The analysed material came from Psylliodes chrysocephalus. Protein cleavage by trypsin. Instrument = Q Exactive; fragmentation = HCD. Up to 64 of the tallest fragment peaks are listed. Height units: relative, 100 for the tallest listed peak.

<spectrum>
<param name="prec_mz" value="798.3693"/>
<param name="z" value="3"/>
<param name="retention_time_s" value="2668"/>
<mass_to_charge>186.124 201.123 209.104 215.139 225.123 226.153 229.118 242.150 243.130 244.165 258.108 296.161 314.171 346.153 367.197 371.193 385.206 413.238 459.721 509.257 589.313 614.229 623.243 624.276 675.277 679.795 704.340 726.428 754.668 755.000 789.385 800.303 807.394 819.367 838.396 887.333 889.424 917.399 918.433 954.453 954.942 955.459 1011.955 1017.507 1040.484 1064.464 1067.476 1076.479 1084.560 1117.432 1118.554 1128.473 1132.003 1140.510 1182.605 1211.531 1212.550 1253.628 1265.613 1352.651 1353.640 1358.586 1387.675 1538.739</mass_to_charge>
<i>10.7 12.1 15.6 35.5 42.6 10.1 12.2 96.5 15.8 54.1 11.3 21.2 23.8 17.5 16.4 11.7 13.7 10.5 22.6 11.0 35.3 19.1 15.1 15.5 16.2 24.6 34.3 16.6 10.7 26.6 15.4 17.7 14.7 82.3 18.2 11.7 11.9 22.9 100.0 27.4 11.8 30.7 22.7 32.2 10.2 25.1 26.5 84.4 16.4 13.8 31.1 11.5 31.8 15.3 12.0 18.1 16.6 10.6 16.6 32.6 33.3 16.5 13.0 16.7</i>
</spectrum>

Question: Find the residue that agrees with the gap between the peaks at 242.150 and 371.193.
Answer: With a residue mass of 129.043, glutamate (E) matches the gap of 129.043.

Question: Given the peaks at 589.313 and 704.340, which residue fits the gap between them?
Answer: Gap of 115.027 observed, consistent with residue mass 115.027 for aspartate (D).

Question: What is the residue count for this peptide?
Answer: It contains 20 residues.

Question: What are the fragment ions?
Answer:
y2 +PK	244.17
y5 +C[Carbamidomethyl]GK	589.31
y6 +D	704.34
y7 +D	819.37
y8 +V	918.43
y8(2+)	459.72
y9 +V	1017.51
y9(2+)	509.26
y10 +T	1118.55
y11 +F	1265.61
y12 +S	1352.65
y13 +W	1538.74
y14(2+) +H	838.40
y16(2+) +MT	954.45
y17(2+) +D	1011.96
y18(2+) +E	1076.48
y19(2+) +Q	1140.51
b2 +IQ	242.15
b3 +E	371.19
b9	1128.47
y2-H2O	226.15
y18-H2O(2+)	1067.48
y19-NH3(2+)	1132.00
b2-NH3	225.12
b11-H2O	1358.59
b11-H2O(2+)	679.80
int(GK)	186.12
int(TV)	201.12
int(QE)	258.11
int(VVD)	314.17
int(C[Carbamidomethyl]GK)	346.15

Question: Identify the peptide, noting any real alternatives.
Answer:
1. IQEDMTHWSFTVVDDC[Carbamidomethyl]GKPK	high

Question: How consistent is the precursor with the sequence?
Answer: The deviation from the calculated m/z of 798.3682 is +1.4 ppm.

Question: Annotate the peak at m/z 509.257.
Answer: The peak at m/z 509.257 comes from y9(2+), that is, the last 9 residues (VVDDCGKPK), charge 2+.

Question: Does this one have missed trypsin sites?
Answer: Missed sites: 0.